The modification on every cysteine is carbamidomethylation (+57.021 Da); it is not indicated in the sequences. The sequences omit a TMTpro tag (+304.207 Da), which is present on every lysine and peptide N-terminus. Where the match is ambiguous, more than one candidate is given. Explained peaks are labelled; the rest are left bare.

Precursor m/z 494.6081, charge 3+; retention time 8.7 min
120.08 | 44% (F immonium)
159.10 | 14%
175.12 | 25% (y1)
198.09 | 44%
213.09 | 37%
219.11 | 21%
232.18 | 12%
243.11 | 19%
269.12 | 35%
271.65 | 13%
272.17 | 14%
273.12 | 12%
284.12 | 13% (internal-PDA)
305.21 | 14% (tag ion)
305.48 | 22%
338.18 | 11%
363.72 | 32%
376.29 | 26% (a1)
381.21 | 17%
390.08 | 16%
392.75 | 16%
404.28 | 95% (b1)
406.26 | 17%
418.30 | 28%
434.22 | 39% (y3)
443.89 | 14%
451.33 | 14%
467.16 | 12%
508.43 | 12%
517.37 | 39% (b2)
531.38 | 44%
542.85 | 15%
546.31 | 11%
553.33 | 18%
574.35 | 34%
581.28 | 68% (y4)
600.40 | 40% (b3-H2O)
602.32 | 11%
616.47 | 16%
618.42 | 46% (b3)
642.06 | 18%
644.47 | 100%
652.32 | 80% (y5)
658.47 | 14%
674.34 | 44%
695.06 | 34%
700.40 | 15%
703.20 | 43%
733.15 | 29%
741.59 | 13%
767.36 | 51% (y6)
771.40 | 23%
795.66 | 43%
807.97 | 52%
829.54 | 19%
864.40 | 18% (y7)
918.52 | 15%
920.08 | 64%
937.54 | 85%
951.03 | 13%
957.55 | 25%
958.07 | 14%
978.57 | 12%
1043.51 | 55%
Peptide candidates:
1. VLTPDAFVCR, 99%
Mods: only the fixed ones | Monoisotopic mass: 1480.8033 Da | Matched intensity: 31% | Bonds covered: 8 of 9 | Organism: Homo sapiens | Neutral mass: 1480.802 Da

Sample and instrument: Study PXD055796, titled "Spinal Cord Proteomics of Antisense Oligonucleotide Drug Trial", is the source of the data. Organism: Homo sapiens. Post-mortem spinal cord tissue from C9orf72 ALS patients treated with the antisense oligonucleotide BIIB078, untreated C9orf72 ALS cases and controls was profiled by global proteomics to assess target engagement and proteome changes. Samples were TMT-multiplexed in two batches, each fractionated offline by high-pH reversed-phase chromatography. Experimental condition: run type: fraction series; material: spinal cord tissue; extract: high-pH reversed-phase peptide fraction; fraction: 06. Protein cleavage by trypsin. Instrument used: Orbitrap Astral. Fragmentation used: HCD.